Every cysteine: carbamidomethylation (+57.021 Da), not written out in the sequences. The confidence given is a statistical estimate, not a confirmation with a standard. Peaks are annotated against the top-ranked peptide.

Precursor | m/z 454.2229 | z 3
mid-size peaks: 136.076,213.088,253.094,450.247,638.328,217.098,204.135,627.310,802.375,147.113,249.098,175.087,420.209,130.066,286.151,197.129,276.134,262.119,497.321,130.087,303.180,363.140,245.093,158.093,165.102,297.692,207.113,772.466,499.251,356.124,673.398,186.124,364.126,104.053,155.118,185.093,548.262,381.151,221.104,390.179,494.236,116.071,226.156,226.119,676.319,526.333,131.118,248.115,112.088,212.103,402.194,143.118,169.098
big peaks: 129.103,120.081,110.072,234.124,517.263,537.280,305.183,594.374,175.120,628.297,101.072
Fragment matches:
175.120,y1 +R
303.180,y2 +Q
450.247,y3 +F
537.280,y4 +S
638.328,y5 +T
494.236,b4
158.093,y1-NH3
286.151,y2-NH3
381.151,int QHD
101.072,Q immonium
110.072,H immonium
112.088,R-NH3 immonium
120.081,F immonium
Sequence: LQHDQTTSFQR (confidence 99%)
PTMs: none | Monoisotopic mass: 1359.6531 Da | Mass error: -4.6 ppm | Backbone bonds with an ion: 6 of 10 | Source protein: FAR1 domain-containing protein (NCU07855, Q7SBV3) | Organism: Neurospora crassa | Precursor neutral mass: 1359.647 Da

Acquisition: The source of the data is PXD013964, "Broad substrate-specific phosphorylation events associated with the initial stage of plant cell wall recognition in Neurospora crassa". Species: Neurospora crassa. Conditions of this sample: strain: FGSC 2489; genotype: wild type; medium: Vogel's salts, pre-grown on 2% sucrose; treatment: cellobiose; dose: 0.5%; time: 2 minute. Proteins were proteolysed with trypsin. Instrument used: Q Exactive.